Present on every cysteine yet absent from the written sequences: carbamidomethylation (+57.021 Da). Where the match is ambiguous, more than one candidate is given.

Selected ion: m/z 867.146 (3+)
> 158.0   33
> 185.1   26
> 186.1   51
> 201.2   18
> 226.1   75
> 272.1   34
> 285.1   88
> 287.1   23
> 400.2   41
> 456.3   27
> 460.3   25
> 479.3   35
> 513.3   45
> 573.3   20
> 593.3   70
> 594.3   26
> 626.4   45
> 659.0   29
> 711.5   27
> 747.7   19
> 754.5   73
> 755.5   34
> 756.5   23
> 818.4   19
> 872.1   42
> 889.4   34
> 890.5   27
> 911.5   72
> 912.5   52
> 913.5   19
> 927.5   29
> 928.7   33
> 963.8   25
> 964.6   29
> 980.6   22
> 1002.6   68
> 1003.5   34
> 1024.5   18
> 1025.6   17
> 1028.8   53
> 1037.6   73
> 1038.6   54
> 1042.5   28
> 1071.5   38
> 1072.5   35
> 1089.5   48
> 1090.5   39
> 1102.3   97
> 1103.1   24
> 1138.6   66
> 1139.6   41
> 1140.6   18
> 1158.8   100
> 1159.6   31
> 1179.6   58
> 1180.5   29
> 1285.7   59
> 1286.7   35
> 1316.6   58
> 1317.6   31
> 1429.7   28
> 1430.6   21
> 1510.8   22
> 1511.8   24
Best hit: DIIHNPQALSPQFTGILQLLQSR[+10.0083]
Certainty: 99%
Molecular formula: C110[13C]6H189N29[15N]4O34
Monoisotopic mass: 2598.4157 Da
Species: Homo sapiens
Measured neutral mass: 2598.416 Da
Order not shown by the fragments: D1-H4, P6-Q7, P11-Q12
Matched peaks:
> 158.0   33 "?"
> 185.1   26 "y1"
> 186.1   51 "?"
> 201.2   18 "a2"
> 226.1   75 "?"
> 272.1   34 "y2"
> 285.1   88 "?"
> 287.1   23 "?"
> 400.2   41 "y3"
> 456.3   27 "?"
> 460.3   25 "?"
> 479.3   35 "b4"
> 513.3   45 "y4"
> 573.3   20 "?"
> 593.3   70 "b5"
> 594.3   26 "b5 isotope"
> 626.4   45 "y5"
> 659.0   29 "?"
> 711.5   27 "?"
> 747.7   19 "?"
> 754.5   73 "y6"
> 755.5   34 "y6 isotope"
> 756.5   23 "?"
> 818.4   19 "b7"
> 872.1   42 "?"
> 889.4   34 "b8"
> 890.5   27 "?"
> 911.5   72 "?"
> 912.5   52 "?"
> 913.5   19 "?"
> 927.5   29 "?"
> 928.7   33 "?"
> 963.8   25 "?"
> 964.6   29 "?"
> 980.6   22 "y8"
> 1002.6   68 "b9"
> 1003.5   34 "b9 isotope"
> 1024.5   18 "?"
> 1025.6   17 "?"
> 1028.8   53 "?"
> 1037.6   73 "y9"
> 1038.6   54 "y9 isotope"
> 1042.5   28 "?"
> 1071.5   38 "?"
> 1072.5   35 "?"
> 1089.5   48 "b10"
> 1090.5   39 "b10 isotope"
> 1102.3   97 "?"
> 1103.1   24 "?"
> 1138.6   66 "y10"
> 1139.6   41 "y10 isotope"
> 1140.6   18 "?"
> 1158.8   100 "?"
> 1159.6   31 "?"
> 1179.6   58 "?"
> 1180.5   29 "?"
> 1285.7   59 "y11"
> 1286.7   35 "y11 isotope"
> 1316.6   58 "?"
> 1317.6   31 "?"
> 1429.7   28 "?"
> 1430.6   21 "?"
> 1510.8   22 "y13"
> 1511.8   24 "y13 isotope"

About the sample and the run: The origin of the sample is Homo sapiens. The spectra were recorded on Orbitrap Fusion. Fragment m/z values are accurate only to about 0.5.